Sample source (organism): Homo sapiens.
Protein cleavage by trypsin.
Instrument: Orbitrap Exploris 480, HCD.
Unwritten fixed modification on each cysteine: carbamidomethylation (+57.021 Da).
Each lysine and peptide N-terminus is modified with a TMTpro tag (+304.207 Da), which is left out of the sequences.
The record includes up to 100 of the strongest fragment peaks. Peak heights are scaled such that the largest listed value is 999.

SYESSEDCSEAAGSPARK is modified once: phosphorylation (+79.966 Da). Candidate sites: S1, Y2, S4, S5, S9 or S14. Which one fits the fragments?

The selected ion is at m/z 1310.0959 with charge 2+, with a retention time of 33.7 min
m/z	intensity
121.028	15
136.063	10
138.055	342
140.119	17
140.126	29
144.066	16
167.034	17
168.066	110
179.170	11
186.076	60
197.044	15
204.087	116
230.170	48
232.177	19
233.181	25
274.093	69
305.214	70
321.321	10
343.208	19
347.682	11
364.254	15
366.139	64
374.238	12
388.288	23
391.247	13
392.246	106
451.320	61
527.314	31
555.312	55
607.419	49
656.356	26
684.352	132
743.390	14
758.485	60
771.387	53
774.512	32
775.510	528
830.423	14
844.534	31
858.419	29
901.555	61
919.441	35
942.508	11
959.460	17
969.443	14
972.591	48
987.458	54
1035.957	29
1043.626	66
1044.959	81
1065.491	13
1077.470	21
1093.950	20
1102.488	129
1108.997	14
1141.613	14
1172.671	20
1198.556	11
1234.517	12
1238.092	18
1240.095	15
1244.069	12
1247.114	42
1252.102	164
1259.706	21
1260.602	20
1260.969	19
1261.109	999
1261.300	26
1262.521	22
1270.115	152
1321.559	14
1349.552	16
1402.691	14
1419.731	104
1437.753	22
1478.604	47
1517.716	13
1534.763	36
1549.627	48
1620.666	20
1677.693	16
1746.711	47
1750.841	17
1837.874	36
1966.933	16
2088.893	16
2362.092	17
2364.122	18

Localized to S14: SYESSEDCSEAAGS[Phospho]PARK. Localization to S14 is in line with b(10) at 1478.604, b(11) at 1549.627 and b(12) at 1620.666; localization to S9 is not. On the basis of b(6) at 987.458, b(7) at 1102.488 and b(11) at 1549.627, the site that fits is S14, not S5. What is seen for b(4) at 771.387, b(6) at 987.458 and b(7) at 1102.488 fits S14 and does not fit S4.

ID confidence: 0.99
Annotated peaks:
305.214: tag ion
364.254: a(1)
392.246: b(1)
451.320: y(1)
527.314: a(2)
555.312: b(2)
607.419: y(2)
656.356: a(3)
684.352: b(3)
743.390: a(4)
758.485: y(4)-NH3
771.387: b(4)
775.510: y(4)
830.423: a(5)
844.534: y(5)-H3PO4
858.419: b(5)
901.555: y(6)-H3PO4
919.441: y(15)-H3PO4²⁺
942.508: y(5)
959.460: a(6)
969.443: b(6)-H2O
972.591: y(7)-H3PO4
987.458: b(6)
1035.957: b(17)-H3PO4²⁺
1043.626: y(8)-H3PO4
1065.491: y(17)-H3PO4²⁺
1102.488: b(7)
1141.613: y(8)
1172.671: y(9)-H3PO4
1234.517: a(8)
1259.706: y(10)-H3PO4
1261.109: parent-H3PO4²⁺
1262.521: b(8)
1321.559: a(9)
1349.552: b(9)
1419.731: y(11)-H3PO4
1478.604: b(10)
1517.716: y(11)
1534.763: y(12)-H3PO4
1549.627: b(11)
1620.666: b(12)
1677.693: b(13)
1746.711: b(14)-H3PO4
1750.841: y(14)-H3PO4
1837.874: y(15)-H3PO4
1966.933: y(16)-H3PO4